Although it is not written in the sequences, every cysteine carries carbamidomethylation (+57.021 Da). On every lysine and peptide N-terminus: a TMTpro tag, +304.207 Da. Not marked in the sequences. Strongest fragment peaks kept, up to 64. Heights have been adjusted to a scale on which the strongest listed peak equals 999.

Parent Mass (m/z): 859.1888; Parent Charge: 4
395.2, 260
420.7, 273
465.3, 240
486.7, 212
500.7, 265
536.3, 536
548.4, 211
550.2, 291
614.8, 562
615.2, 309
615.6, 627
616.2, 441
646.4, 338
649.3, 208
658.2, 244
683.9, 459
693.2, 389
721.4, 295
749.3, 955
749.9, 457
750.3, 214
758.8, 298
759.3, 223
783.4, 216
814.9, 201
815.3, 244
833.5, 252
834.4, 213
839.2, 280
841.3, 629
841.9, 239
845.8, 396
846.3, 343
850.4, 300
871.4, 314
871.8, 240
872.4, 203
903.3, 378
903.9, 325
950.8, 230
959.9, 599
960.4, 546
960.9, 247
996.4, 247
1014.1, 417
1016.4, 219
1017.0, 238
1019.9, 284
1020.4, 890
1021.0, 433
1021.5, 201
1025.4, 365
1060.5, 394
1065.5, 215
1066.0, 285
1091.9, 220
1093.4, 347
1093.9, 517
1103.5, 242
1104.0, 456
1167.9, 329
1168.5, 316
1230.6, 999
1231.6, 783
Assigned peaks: y_7 at 833.5, y_8 at 996.4, y_10 at 1230.6, y_14(2+) at 759.3, y_16(2+) at 845.8, y_17(2+) at 903.3, y_18(2+) at 960.4, y_19(2+) at 1017.0, y_20(2+) at 1060.5, y_21(2+) at 1104.0, y_22(2+) at 1167.9, b_3 at 646.4, b_4 at 783.4, b_5(2+) at 420.7, b_7(2+) at 550.2, b_8(2+) at 614.8, b_12(2+) at 814.9, y_10 13C at 1231.6
Proposed peptide: LLDHGCVESSILDSSAGSAPHYEVFVALR
Match confidence: firm, 99%
Alternatives: none found
PTMs: only the fixed ones
Theoretical neutral mass: 3432.7308 Da
Precursor error: -1.4 ppm
Backbone bonds with an ion: 14 of 28
Precursor neutral mass: 3432.726 Da
Order not shown by the fragments: L1-D3, C6-V7, A16-A19, P20-H21, E23-R29

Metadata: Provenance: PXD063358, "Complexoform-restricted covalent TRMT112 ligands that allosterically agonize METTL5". Sample species: Homo sapiens. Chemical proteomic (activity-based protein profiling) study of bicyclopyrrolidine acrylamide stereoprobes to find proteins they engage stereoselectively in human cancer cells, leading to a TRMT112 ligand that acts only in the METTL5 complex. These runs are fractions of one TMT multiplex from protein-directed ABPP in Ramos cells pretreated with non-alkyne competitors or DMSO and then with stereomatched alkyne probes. Conditions of this sample: strain: Ramos; material: cells; extract: streptavidin enrichment of probe-labelled proteins (protein-directed ABPP); method: TMT multiplex, MS3, Orbitrap; multiplexed conditions: DMSO or competitors FWG-1A, FWG-1B, FWG-2A, FWG-2B (50 µM, 3 h) followed by alkyne probes FWG-3A, FWG-3B, FWG-4A, FWG-4B (10 µM, 1 h); fraction: 08. The proteins had been digested by trypsin. Ion dissociation was performed by CID. Fragment tolerance: 0.5 m/z.